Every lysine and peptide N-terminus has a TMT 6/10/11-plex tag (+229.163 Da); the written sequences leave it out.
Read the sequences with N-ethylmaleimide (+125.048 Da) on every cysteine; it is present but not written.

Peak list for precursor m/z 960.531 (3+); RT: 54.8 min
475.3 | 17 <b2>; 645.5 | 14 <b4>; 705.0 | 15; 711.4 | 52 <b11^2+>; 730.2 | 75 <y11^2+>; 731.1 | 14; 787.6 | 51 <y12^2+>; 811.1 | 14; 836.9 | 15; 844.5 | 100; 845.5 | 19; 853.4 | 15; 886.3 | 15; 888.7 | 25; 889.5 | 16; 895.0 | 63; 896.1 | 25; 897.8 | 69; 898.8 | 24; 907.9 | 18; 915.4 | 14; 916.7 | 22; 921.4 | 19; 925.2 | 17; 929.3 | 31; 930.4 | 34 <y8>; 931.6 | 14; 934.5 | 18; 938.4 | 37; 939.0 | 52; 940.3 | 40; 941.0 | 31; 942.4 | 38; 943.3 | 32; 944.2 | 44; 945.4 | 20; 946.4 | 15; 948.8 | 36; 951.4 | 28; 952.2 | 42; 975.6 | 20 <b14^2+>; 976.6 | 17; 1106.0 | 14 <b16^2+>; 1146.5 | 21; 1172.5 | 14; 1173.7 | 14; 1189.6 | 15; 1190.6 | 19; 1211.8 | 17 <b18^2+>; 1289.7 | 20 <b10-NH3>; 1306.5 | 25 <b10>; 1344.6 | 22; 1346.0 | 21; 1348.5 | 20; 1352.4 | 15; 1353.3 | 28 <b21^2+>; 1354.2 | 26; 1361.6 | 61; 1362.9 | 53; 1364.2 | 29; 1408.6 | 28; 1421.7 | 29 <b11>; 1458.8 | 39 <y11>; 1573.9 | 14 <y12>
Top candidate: MNLGVGAYRDDNGKPYVLPSVR - 0.99
Elemental formula: C122[13C]8H209N33[15N]2O36S
Calculated monoisotopic mass: 2878.5529 Da
Explained intensity: 25%
Bonds covered: 8 of 21
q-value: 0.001
Source protein: Aspartate aminotransferase, mitochondrial (Got2, P05202)
Species: Mus musculus
Precursor neutral mass: 2878.571 Da

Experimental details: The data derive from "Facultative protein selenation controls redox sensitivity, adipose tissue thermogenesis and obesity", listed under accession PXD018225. Organism: Mus musculus. enzyme=trypsin. Acquisition: CID on LTQ Orbitrap Velos. Low-resolution MS/MS; allow 0.5 m/z on fragment masses.